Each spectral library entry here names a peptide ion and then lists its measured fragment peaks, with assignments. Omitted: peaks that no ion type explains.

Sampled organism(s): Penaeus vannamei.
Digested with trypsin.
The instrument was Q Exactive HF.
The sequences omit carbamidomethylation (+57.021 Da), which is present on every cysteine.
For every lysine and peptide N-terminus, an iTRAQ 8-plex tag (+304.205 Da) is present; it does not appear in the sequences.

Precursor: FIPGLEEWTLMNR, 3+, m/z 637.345
102.055 : 14 <imm. E>
155.082 : 30 <internal PG>
159.092 : 56 <imm. W>
175.119 : 25 <y1>
187.144 : 7 <internal TL-CO>
215.139 : 8 <internal TL>
259.092 : 6 <internal EE>
268.166 : 13 <internal IPG>
272.135 : 9 <y2-NH3>
289.163 : 12 <y2>
397.209 : 17 <internal PGLE>
403.176 : 6 <y3-NH3>
420.202 : 26 <y3>
424.284 : 15 <a1>
452.278 : 100 <b1>
526.250 : 8 <internal PGLEE>
533.287 : 31 <y4>
537.374 : 14 <a2>
565.363 : 91 <b2>
634.335 : 52 <y5>
719.438 : 36 <b4>
820.415 : 37 <y6>
832.533 : 12 <b5>
949.451 : 22 <y7>
961.557 : 8 <b6>
1078.520 : 13 <y8>
1090.589 : 17 <b7>
ID confidence: 99%

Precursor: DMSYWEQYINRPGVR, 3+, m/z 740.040
101.071 : 13 <imm. Q>
102.055 : 12 <imm. E>
136.076 : 78 <imm. Y>
157.096 : 10 <internal GV>
158.092 : 10 <y1-NH3>
159.091 : 84 <imm. W>
175.119 : 100 <y1>
411.233 : 13 <y4-NH3>
420.237 : 72 <b1>
428.262 : 52 <y4>
551.278 : 22 <b2>
551.811 : 28 <y9²⁺>
552.318 : 29 <y9²⁺ 13C>
620.300 : 17 <b3-H2O>
638.304 : 31 <b3>
681.379 : 29 <y6-NH3>
734.028 : 10 <parent-H2O³⁺>
783.354 : 16 <b4-H2O>
794.466 : 24 <y7-NH3>
801.373 : 41 <b4>
834.417 : 15 <y13²⁺>
899.939 : 47 <y14²⁺>
987.446 : 16 <b5>
1085.579 : 19 <y9-NH3>
1116.497 : 15 <b6>
1214.619 : 12 <y10-NH3>
1244.546 : 11 <b7>
ID confidence: 99%

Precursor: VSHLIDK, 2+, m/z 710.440
110.071 : 89 <imm. H>
362.229 : 20 <b4-H2O²⁺>
376.288 : 17 <a1>
404.279 : 89 <b1>
451.315 : 100 <y1>
473.297 : 13 <b2-H2O>
491.312 : 27 <b2>
566.343 : 29 <y2>
610.357 : 12 <b3-H2O>
628.372 : 26 <b3>
679.426 : 31 <y3>
741.455 : 27 <b4>
792.516 : 18 <y4>
854.542 : 16 <b5>
969.566 : 34 <b6>
1016.604 : 36 <y6>
ID confidence: 99%

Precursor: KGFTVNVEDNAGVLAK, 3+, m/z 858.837
369.254 : 12 <b1²⁺>
451.315 : 65 <y1>
471.303 : 12 <b3²⁺>
512.817 : 9 <b4-H2O²⁺>
521.826 : 23 <b4²⁺>
522.351 : 51 <y2>
571.363 : 18 <b5²⁺>
628.382 : 100 <b6²⁺>
635.437 : 48 <y3>
677.914 : 21 <b7²⁺>
737.507 : 15 <b1>
742.437 : 22 <b8²⁺>
791.536 : 28 <y5>
799.951 : 34 <b9²⁺>
848.452 : 10 <b10-NH3²⁺>
856.974 : 31 <b10²⁺>
892.494 : 20 <b11²⁺>
912.493 : 10 <b12-NH3²⁺>
921.004 : 32 <b12²⁺>
970.539 : 10 <b13²⁺>
ID confidence: 99%